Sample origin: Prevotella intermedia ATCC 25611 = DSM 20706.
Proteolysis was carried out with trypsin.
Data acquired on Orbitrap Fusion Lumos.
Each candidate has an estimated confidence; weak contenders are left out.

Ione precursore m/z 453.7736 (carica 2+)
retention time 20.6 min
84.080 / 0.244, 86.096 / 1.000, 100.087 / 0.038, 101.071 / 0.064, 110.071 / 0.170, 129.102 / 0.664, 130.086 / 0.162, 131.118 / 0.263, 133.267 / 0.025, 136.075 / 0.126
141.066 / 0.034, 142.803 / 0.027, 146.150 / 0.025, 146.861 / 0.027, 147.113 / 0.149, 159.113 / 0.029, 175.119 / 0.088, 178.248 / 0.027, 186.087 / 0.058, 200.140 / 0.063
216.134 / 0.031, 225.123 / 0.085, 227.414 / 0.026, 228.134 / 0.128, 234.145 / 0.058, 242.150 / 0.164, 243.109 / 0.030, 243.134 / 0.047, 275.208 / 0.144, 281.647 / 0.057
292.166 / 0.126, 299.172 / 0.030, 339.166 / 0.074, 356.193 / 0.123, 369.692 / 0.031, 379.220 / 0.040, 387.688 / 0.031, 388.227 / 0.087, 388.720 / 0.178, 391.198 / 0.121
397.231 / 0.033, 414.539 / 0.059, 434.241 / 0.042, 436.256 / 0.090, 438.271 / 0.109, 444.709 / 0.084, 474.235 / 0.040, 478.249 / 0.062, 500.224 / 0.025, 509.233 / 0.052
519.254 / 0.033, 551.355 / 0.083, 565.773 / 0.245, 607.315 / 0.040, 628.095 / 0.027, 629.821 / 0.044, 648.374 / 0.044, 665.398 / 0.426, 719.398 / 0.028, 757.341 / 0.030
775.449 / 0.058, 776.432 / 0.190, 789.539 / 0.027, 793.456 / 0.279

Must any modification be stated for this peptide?
The answer is no.

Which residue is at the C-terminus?
Residue: lysine (K).

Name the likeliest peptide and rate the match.
IQNLYKK
Estimated probability: 99%
Other contenders: n/a

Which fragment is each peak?
147.113,y1
275.208,y2
438.271,y3
551.355,y4
665.398,y5
793.456,y6
397.231,y6^2
242.150,b2
356.193,b3
129.102,y1-18
130.086,y1-17
648.374,y5-17
776.432,y6-17
388.720,y6-17^2
225.123,b2-17
339.166,b3-17
200.140,internal NL-28
228.134,internal NL
243.109,internal QN
292.166,internal YK
391.198,internal NLY
519.254,internal QNLY
84.080,imm K-17
86.096,imm L/I
101.071,imm Q
136.075,imm Y